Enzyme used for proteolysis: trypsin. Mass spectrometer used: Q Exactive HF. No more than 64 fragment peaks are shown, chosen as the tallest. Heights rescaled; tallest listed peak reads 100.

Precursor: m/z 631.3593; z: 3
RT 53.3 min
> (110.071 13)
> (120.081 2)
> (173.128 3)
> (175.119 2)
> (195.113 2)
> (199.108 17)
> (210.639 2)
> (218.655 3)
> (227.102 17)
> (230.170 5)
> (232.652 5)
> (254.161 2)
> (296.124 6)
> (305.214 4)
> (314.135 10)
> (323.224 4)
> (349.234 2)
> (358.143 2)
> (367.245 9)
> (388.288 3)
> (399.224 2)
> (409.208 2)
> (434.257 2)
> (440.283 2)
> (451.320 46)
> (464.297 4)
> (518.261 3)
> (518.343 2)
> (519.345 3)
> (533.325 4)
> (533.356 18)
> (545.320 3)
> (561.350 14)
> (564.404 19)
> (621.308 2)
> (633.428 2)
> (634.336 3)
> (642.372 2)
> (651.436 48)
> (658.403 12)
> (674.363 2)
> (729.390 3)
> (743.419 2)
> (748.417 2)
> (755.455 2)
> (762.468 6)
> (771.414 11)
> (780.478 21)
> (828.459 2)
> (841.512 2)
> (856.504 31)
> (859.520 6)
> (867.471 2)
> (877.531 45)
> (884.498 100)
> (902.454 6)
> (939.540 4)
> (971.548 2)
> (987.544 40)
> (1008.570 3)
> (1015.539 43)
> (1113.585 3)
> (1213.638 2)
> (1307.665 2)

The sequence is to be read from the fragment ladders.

Precursor neutral mass is 1891.056 Da (m/z 631.3593, charge state 3+).

y ions, from the C-terminus, starting at water plus a proton (19.018):
y1 451.320: +432.302 = K(+304.21)
y2 564.404: +113.084 = L/I
y3 651.436: +87.032 = S
y4 780.478: +129.042 = E
y5 877.531: +97.053 = P
y6 1008.570: +131.039 = M
Spacing between the final y ion and MH+: 883.49 = a gap, not read here

The b-ion series, read from the N-terminus, with a start of 1.007 (one proton):
b ion 367.245: +366.238 = a gap, not read here
b ion 464.297: +97.052 = P
b ion 561.350: +97.053 = P
b ion 658.403: +97.053 = P
b ion 755.455: +97.052 = P
b ion 884.498: +129.043 = E
b ion 1015.539: +131.041 = M

Putting the steps together: (366.238 Da)PPPPEMPESLK[+304.2071]. This is not a full sequence. Read L as L or I.

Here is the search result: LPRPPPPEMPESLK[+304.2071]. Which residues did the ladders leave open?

- LPR: calculated 366.238, observed 366.238
The peptide's calculated mass is 1891.056 Da.

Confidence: 0.99
Fragment matches: 451.320 -> y1, 564.404 -> y2, 651.436 -> y3, 780.478 -> y4, 877.531 -> y5, 1008.570 -> y6, 367.245 -> b3, 464.297 -> b4, 232.652 -> b4 2+, 561.350 -> b5, 658.403 -> b6, 755.455 -> b7, 884.498 -> b8, 1015.539 -> b9, 633.428 -> y3-H2O, 762.468 -> y4-H2O, 859.520 -> y5-H2O, 349.234 -> b3-H2O, 175.119 -> b3-H2O 2+, 867.471 -> b8-NH3, 533.356 -> a5, 856.504 -> a8, 987.544 -> a9, 195.113 -> internal-PP, 199.108 -> internal-PE-CO, 227.102 -> internal-PE, 254.161 -> internal-PR, 296.124 -> internal-PES-H2O, 314.135 -> internal-PES, 358.143 -> internal-PEM, 518.261 -> internal-PPPPE, 545.320 -> internal-PRPPP, 642.372 -> internal-PRPPPP, 305.214 -> cleaved tag